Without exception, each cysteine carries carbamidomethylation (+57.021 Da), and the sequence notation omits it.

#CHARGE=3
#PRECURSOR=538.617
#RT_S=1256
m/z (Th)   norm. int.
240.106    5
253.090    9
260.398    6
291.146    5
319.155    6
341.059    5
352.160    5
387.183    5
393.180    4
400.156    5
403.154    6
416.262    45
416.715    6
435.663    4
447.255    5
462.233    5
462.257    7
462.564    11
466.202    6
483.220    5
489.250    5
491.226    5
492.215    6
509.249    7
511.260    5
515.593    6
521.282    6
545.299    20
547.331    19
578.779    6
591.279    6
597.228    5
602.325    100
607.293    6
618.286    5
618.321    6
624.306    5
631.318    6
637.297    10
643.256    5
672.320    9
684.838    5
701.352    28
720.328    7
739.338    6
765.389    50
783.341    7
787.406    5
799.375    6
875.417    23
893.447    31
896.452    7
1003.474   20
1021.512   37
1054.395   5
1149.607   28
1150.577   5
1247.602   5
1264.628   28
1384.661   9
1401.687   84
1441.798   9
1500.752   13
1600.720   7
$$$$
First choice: IVHDKQQYGEGLAR - high
Mods: none
Calculated mass: 1612.8322 Da
Specificity: one end was not made by the enzyme
Residues the ladder does not order: G11-L12, A13-R14
Peak labels:
- y6+, 602.325
- y12+, 1401.687
- y7+, 765.389
- y4+, 416.262
- y9+, 1021.512
- y8+, 893.447
- y11+, 1264.628
- y12++, 701.352
- y10+, 1149.607
- y5+, 545.299
- y13+, 1500.752
- y12-NH3+, 1384.661
- int HDKQ, 509.249
- b10-NH3++, 591.279
- b7-NH3++, 416.715
- y9++, 511.260
- y11-NH3++, 624.306
- y11-NH3+, 1247.602
- b12++, 684.838
- int VHD, 352.160

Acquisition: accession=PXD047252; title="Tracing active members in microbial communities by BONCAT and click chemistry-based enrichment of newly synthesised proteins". The study covers Saccharomyces cerevisiae and Escherichia coli str. K-12 substr. W3110. Sample conditions: extract: newly synthesised protein eluate (amino acid-blocked streptavidin beads). The proteins were cleaved with trypsin. Spectra were acquired on Bruker Daltonics timsTOF series.